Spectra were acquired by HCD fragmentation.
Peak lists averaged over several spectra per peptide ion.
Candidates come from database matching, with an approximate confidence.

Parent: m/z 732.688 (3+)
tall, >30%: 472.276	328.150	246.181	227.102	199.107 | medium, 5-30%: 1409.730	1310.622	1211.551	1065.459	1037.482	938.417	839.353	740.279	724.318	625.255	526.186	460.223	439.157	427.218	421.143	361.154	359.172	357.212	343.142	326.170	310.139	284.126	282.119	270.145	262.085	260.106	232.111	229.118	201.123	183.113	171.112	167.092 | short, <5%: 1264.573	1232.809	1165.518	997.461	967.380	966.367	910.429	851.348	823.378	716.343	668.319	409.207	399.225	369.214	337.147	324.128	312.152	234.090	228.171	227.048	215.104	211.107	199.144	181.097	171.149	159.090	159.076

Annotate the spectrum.
246.18 = y2; 472.28 = y4; 716.34 = y6; 997.46 = y8; 1211.55 = y10; 1310.62 = y11; 199.11 = b2; 328.15 = b3; 427.22 = b4; 228.17 = y2-H2O; 357.21 = y3-H2O; 181.10 = b2-H2O; 310.14 = b3-H2O; 409.21 = b4-H2O; 171.11 = a2; 399.23 = a4; 326.17 = internal PEV; 343.14 = internal VTC(cam)-H2O; 359.17 = internal C(cam)VV; 361.15 = internal VTC(cam); 460.22 = internal VTC(cam)V; 526.19 = internal S(cam)HED

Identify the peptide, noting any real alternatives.
1. TPEVTC(cam)VVVDVS(cam)HEDPEVK: 0.99

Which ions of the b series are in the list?
b2, b3 and b4.

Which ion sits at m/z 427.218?
m/z 427.218 is b4: the first 4 residues (TPEV), charge 1+.